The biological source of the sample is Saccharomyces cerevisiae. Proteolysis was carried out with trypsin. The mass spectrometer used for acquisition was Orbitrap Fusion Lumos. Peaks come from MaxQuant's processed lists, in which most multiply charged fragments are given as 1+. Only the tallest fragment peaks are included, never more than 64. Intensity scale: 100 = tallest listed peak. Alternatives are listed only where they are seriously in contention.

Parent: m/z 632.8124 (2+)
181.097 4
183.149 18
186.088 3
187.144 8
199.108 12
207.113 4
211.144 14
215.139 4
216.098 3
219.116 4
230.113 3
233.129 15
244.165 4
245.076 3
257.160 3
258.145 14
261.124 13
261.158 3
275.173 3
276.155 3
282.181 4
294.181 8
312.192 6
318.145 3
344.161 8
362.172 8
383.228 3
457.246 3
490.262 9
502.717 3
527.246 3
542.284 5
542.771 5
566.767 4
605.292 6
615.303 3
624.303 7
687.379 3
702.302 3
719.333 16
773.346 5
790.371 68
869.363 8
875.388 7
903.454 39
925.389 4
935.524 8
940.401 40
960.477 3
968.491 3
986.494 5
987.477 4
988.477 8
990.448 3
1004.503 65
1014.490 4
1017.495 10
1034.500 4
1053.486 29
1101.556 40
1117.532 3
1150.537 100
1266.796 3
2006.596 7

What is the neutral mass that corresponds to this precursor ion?
The value is 1263.610 Da, the product of (m/z − 1.00728) and 2.

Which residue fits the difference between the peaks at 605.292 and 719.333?
Difference 114.041, in line with asparagine (N) (residue mass 114.043).

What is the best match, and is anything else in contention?
YPTIANDNTQK 99%

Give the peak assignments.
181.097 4 PT-H2O internal
183.149 18 n/a
186.088 3 AN internal
187.144 8 TI-CO internal
199.108 12 PT internal
207.113 4 n/a
211.144 14 n/a
215.139 4 TI internal
216.098 3 NT internal
219.116 4 n/a
230.113 3 TQ internal
233.129 15 a2
244.165 4 n/a
245.076 3 n/a
257.160 3 y2-H2O
258.145 14 y2-NH3
261.124 13 b2
261.158 3 n/a
275.173 3 y2
276.155 3 n/a
282.181 4 n/a
294.181 8 PTI-H2O internal
312.192 6 PTI internal
318.145 3 n/a
344.161 8 b3-H2O
362.172 8 b3
383.228 3 PTIA internal
457.246 3 b4-H2O
490.262 9 y4
502.717 3 n/a
527.246 3 n/a
542.284 5 n/a
542.771 5 y10-NH3^2+
566.767 4 n/a
605.292 6 y5
615.303 3 n/a
624.303 7 precursor-NH3^2+
687.379 3 n/a
702.302 3 y6-NH3
719.333 16 y6
773.346 5 y7-NH3
790.371 68 y7
869.363 8 n/a
875.388 7 n/a
903.454 39 y8
925.389 4 n/a
935.524 8 n/a
940.401 40 n/a
960.477 3 n/a
968.491 3 n/a
986.494 5 y9-H2O
987.477 4 y9-NH3
988.477 8 n/a
990.448 3 b9
1004.503 65 y9
1014.490 4 n/a
1017.495 10 n/a
1034.500 4 n/a
1053.486 29 n/a
1101.556 40 y10
1117.532 3 n/a
1150.537 100 n/a
1266.796 3 n/a
2006.596 7 n/a

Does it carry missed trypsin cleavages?
No missed sites.

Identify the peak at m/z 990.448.
m/z 990.448 is identified as b9, representing the first 9 residues (YPTIANDNT), charge 1+.

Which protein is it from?
Transcriptional regulatory protein SIN3 (SIN3, P22579), residues 1418 to 1428.